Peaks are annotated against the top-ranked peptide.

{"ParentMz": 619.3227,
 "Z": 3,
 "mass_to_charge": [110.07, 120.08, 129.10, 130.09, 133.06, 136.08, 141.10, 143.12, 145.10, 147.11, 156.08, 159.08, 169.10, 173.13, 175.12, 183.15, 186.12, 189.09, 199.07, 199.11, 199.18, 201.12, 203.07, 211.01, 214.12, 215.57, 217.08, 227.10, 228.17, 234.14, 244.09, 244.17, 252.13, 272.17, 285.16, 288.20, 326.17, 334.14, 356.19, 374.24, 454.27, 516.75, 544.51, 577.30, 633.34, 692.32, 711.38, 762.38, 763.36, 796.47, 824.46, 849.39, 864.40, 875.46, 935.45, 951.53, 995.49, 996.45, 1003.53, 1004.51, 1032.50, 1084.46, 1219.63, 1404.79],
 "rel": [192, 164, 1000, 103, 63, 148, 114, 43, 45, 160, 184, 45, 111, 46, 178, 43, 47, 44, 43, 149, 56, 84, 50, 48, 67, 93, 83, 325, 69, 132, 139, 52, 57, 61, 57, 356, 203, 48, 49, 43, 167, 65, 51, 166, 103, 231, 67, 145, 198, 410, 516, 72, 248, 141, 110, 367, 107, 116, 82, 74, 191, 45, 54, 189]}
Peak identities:
* 173.13 = a2+
* 175.12 = y1+
* 201.12 = b2+
* 288.20 = y2+
* 356.19 = b6++
* 516.75 = y10++
* 577.30 = y5+
* 692.32 = y6+
* 711.38 = b6+
* 763.36 = y7+
* 796.47 = a7+
* 824.46 = b7+
* 864.40 = y8+
* 935.45 = y9+
* 1032.50 = y10+
Putative peptide: LSQREPLPATADSSDLR
Confidence: 0.99
Elemental formula: C77H130N24O29 | Theoretical neutral mass: 1854.9436 Da | Precursor mass error: +1.5 ppm | Bonds covered: 10 of 16 | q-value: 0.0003 | Protein match: C3H1-type domain-containing protein (LOC100846012, I1IFR6) | Observed mass: 1854.946 Da

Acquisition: Sample species: Brachypodium distachyon. Sample conditions: material: leaf; health: healthy; extract: co-immunoprecipitation eluate, in-gel trypsin digest. The protease used was trypsin. The peptides were measured on Q Exactive HF. Peaks come from MaxQuant's processed lists, in which most multiply charged fragments are given as 1+.